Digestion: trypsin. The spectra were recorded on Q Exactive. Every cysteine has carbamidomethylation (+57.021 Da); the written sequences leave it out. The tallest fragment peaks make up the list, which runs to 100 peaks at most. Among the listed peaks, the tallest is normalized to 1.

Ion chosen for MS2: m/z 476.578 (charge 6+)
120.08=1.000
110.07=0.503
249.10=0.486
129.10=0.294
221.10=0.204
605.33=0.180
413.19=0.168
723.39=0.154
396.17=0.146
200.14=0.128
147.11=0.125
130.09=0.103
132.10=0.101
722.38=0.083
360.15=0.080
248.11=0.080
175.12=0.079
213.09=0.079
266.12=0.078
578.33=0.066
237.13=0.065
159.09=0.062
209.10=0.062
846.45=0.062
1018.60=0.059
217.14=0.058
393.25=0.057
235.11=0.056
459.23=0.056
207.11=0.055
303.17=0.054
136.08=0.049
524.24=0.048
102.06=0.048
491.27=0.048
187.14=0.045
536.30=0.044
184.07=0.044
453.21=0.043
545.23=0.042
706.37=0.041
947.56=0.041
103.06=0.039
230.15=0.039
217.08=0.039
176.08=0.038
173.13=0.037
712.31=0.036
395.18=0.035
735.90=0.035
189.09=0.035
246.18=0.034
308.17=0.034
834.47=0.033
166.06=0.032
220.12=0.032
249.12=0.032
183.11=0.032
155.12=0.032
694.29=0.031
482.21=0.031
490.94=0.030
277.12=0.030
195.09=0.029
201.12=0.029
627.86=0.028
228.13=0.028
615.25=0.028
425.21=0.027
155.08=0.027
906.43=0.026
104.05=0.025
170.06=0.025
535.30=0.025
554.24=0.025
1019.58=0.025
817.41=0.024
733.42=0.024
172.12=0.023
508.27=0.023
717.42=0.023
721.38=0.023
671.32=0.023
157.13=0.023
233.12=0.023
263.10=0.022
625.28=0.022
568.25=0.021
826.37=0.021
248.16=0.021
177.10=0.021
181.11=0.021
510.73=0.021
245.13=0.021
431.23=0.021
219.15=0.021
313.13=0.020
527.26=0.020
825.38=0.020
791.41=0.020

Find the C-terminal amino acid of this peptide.
K (lysine).

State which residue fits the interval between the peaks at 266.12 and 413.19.
Spacing 147.07 -> phenylalanine (F), residue mass 147.07.

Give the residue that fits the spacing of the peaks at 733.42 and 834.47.
The residue mass of threonine (T) is 101.05, which matches the gap of 101.05.

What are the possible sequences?
1. QHFPGFEHGSIFSEVHALTKPDFVK (prob. 99%)

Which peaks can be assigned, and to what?
147.11	y(1)
246.18	y(2)
393.25	y(3)
508.27	y(4)
605.33	y(5)
303.17	y(5)++
733.42	y(6)
834.47	y(7)
947.56	y(8)
1018.60	y(9)
578.33	y(10)++
627.86	y(11)++
735.90	y(13)++
490.94	y(13)+++
266.12	b(2)
413.19	b(3)
129.10	y(1)-H2O
130.09	y(1)-NH3
248.11	b(2)-H2O
249.10	b(2)-NH3
395.18	b(3)-H2O
396.17	b(3)-NH3
482.21	b(8)-NH3++
510.73	b(9)-NH3++
554.24	b(10)-NH3++
155.08	PG internal
173.13	SI-CO internal
181.11	HA-CO internal
183.11	SI-H2O internal
189.09	SE-CO internal
195.09	HG internal
201.12	SI internal
207.11	FS-CO internal
209.10	HA internal
213.09	PD internal
217.08	SE internal
230.15	TK internal
235.11	FS internal
237.13	VH internal
263.10	DF internal
277.12	FE internal
308.17	VHA internal
360.15	PDF internal
453.21	SEVH internal
459.23	PDFV internal
568.25	PGFEH internal
102.06	Imm-E
110.07	Imm-H
120.08	Imm-F

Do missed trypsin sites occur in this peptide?
The peptide contains none.